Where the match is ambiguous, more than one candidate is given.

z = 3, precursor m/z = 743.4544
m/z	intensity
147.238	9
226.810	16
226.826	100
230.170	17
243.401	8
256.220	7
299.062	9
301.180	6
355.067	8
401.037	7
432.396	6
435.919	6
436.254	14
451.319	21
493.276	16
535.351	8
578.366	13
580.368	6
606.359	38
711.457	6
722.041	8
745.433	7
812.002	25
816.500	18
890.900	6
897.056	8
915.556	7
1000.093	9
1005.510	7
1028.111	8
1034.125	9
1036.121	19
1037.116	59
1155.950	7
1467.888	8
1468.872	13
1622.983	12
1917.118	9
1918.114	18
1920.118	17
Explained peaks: y1 451.319; y2 580.368; y4 2+ 535.351; y9 1622.983; y9 2+ 812.002; y11 2+ 897.056; b1 436.254; b2 493.276; b3 606.359; b5 816.500; a3 578.366
Peptide matches:
  [TMTpro]-MGLPILTEGK[TMTpro]EK[TMTpro]: 0.65
  [TMTpro]-MGLPLLTEGK[TMTpro]EK[TMTpro]: 0.35
The I/L forms fit the peaks equally well.
Neutral mass: 2227.341 Da

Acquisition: The digesting enzyme was trypsin. Instrument | Orbitrap Fusion Lumos.